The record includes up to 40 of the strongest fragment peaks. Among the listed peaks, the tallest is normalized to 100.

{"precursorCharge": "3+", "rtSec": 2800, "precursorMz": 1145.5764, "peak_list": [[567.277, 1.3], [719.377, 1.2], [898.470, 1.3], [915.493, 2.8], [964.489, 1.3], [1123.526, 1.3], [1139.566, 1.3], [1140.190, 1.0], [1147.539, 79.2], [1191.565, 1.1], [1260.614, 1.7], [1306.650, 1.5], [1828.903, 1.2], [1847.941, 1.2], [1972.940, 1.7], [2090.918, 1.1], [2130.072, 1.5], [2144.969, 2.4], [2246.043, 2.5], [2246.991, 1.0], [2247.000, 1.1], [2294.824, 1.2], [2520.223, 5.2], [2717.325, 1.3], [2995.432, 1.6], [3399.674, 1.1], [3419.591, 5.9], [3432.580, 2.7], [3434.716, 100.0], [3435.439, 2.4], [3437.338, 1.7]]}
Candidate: QAKDYLPVPQSSTGN[+0.9840]GAIVSNPLGNASSIYGAEK
Estimated confidence: 40%
Competing matches: QAKDYLPVPQ[+0.9840]SSTGNGAIVSNPLGNASSIYGAEK (prob. 10%)
Measured neutral mass: 3433.707 Da
Fragment assignments (first sequence):
567.277,y5+
719.377,b6+
898.470,b8-NH3+
915.493,b8+
964.489,b19++
1139.566,p-H2O+++
1260.614,y26++
1306.650,y13+
1828.903,b18+
1847.941,y19+
2520.223,y26+
3434.716,p+

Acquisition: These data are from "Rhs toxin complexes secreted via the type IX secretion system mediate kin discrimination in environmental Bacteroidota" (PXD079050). The sample comes from Chryseobacterium nematophagum. Recorded for this sample: material: culture supernatant (secreted proteins); genotype: wild type; time: overnight culture; extract: TCA precipitation. Digest: trypsin. Acquisition instrument: timsTOF HT.